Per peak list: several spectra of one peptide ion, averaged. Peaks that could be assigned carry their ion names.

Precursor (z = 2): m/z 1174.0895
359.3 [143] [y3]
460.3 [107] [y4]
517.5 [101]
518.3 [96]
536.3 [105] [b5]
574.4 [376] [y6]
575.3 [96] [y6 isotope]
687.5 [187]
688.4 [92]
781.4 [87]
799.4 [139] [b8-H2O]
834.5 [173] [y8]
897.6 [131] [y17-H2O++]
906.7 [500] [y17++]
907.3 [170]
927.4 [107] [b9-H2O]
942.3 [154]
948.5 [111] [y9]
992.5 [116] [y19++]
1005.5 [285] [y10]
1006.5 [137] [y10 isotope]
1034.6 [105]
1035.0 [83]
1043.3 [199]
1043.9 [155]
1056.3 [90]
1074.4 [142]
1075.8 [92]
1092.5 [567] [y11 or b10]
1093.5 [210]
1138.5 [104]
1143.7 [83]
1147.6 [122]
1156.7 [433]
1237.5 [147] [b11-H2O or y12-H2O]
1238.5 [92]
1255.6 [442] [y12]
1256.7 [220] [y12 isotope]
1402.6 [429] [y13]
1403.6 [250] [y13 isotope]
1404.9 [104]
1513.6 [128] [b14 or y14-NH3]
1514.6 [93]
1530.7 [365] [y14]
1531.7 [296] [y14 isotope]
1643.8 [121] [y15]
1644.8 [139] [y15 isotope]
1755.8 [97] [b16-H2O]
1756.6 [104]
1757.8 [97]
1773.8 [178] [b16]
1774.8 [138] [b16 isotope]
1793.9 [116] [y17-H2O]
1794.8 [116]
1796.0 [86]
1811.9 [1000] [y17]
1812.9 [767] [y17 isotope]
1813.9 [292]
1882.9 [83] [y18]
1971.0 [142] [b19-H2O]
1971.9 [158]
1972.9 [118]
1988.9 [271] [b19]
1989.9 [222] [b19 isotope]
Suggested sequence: VYTTAPALQFYSGNFLGGTPSR
Certainty: high
Modifications: none | Protein: Aldose 1-epimerase (galM, P0A9C3) | Residues: 274-295

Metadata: This sample is of Escherichia coli origin. The method of fragmentation was CID. Expect fragment mass errors of up to 0.5 m/z.